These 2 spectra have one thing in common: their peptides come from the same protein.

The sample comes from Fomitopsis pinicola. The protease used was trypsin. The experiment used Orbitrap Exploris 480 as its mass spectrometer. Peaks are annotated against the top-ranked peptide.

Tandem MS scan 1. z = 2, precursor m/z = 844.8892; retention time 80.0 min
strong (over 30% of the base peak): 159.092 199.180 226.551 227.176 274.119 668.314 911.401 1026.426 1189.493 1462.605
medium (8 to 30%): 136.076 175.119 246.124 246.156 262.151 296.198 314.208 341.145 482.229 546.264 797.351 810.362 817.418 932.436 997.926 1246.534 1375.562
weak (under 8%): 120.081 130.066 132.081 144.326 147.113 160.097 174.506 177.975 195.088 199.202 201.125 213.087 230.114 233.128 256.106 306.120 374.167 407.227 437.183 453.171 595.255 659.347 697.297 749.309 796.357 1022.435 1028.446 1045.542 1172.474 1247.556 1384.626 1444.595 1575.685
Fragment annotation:
y1+	175.119
y2+	262.151
y5+	668.314
y6+	797.351
y7+	911.401
y8+	1026.426
y9+	1189.493
y9++	595.255
y10+	1375.562
y11+	1462.605
y12+	1575.685
b2+	227.176
b3+	314.208
y9-NH3+	1172.474
y11-H2O+	1444.595
b3-H2O+	296.198
a2+	199.180
int(IS)	201.125
int(SW-CO)	246.124
int(SW-H2O)	256.106
int(SW)	274.119
int(SWY)	437.183
immonium Y	136.076
immonium W	159.092
immonium W 13C	160.097
Peptide: LISWYDNEWGYSR
Estimated probability: 0.99

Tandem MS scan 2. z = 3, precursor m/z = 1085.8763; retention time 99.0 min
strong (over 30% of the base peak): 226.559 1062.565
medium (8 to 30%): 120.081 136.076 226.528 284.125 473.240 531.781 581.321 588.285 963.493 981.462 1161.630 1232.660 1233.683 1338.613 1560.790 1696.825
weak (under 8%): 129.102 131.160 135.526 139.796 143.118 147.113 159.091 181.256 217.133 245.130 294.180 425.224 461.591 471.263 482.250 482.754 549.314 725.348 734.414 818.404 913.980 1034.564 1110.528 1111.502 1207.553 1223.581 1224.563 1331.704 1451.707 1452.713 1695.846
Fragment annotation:
y1+	147.113
y2+	294.180
y3+	425.224
y4+	588.285
y6+	818.404
y7+	981.462
y9+	1223.581
y10+	1338.613
y11+	1451.707
y13+	1695.846
b5+	549.314
b9+	963.493
b9++	482.250
b10+	1062.565
b10++	531.781
b11+	1161.630
b11++	581.321
b12+	1232.660
b15+	1560.790
y1-H2O+	129.102
b9-H2O++	473.240
a10+	1034.564
int(PF-CO)	217.133
int(PF)	245.130
immonium F	120.081
immonium Y	136.076
b9++ 13C	482.754
y11+ 13C	1452.713
Peptide: NALLHGDIEVVAVNDPFIDLEYMVYMFK
Estimated probability: 0.99

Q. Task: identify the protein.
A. Glyceraldehyde-3-phosphate dehydrogenase (FOMPIDRAFT_1024445, S8FB90, Fomitopsis schrenkii).

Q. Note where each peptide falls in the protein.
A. NALLHGDIEVVAVNDPFIDLEYMVYMFK (20-47), LISWYDNEWGYSR (309-321).

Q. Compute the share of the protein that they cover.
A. Residue count: 41 covered of 337 total (12%).